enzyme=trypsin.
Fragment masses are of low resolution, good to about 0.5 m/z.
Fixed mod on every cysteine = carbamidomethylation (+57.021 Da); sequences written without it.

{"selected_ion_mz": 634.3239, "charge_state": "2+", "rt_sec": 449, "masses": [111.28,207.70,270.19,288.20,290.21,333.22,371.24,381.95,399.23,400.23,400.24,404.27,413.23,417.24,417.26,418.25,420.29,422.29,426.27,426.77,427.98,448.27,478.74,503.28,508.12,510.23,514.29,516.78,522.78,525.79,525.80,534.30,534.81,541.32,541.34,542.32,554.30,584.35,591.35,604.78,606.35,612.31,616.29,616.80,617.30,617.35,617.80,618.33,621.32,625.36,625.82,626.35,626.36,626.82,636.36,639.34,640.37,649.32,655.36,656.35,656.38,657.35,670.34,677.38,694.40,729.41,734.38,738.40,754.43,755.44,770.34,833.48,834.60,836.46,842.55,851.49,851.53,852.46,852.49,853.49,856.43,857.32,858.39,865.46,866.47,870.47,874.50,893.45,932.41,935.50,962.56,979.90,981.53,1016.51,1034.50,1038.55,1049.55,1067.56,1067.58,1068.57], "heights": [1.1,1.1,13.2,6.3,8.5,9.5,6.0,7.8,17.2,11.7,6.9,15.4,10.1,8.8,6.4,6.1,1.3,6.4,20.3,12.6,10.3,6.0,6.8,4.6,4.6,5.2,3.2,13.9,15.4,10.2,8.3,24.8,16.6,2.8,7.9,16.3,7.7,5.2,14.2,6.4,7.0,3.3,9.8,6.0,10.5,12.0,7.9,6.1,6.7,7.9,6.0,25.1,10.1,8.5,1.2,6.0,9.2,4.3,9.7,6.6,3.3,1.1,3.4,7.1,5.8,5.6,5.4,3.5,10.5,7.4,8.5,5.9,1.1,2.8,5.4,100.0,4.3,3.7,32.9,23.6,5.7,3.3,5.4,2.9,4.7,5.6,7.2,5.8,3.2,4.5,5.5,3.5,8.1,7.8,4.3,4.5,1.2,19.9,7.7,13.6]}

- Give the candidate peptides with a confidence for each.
  SLSEPVNHASAR
Certainty: firm
Competing matches: n/a

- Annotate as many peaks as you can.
  y3 = 333.22, y4 = 404.27, y5 = 541.34, y6 = 655.36, y7 = 754.43, y8 = 851.49, y8 2+ = 426.27, y10 = 1067.56, y10 2+ = 534.30, b3 = 288.20, b4 = 417.24, b5 = 514.29, b9 = 935.50, y8-H2O = 833.48, y9-H2O = 962.56, y10-H2O = 1049.55, b3-H2O = 270.19, b4-H2O = 399.23

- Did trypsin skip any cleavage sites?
  No missed cleavages.

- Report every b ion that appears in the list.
  b3, b4, b5 and b9.

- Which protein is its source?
  Protein transport protein SEC24 (SEC24, P40482), residues 878 to 889.

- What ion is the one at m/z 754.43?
  m/z 754.43 is y7: the last 7 residues (VNHASAR), charge 1+.